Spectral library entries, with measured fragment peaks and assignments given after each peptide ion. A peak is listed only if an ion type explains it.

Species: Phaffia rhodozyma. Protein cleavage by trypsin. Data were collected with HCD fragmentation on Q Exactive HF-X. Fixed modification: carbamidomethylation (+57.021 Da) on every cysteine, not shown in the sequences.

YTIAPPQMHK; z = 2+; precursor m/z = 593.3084
110.07  9 (Imm-H)
129.10  4 (y1-H2O+)
136.08  27 (Imm-Y)
147.11  5 (y1+)
157.13  5 (int(IA-CO))
185.13  3 (int(IA))
187.14  7 (int(TI-CO))
215.14  7 (int(TI))
237.12  25 (a2+)
247.11  27 (b2-H2O+)
265.12  30 (b2+)
266.16  3 (y2-H2O+)
284.17  4 (y2+)
286.18  6 (int(TIA))
323.17  3 (int(PPQ))
360.19  36 (b3-H2O+)
369.19  27 (y6++)
378.20  6 (b3+)
404.71  4 (y7++)
415.21  3 (y3+)
449.24  4 (b4+)
454.21  6 (int(PPQM))
591.27  8 (int(PPQMH))
640.32  16 (y5+)
737.38  100 (y6+)
808.41  29 (y7+)
921.50  13 (y8+)
P(correct): 0.99

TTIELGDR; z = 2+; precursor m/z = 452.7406
158.09  10 (y1-NH3+)
175.11  51 (a2+)
175.12  55 (y1+)
185.09  25 (b2-H2O+)
203.10  42 (b2+)
298.18  18 (b3-H2O+)
347.17  31 (y3+)
460.25  68 (y4+)
571.28  16 (y5-H2O+)
589.29  100 (y5+)
702.38  99 (y6+)
P(correct): 0.99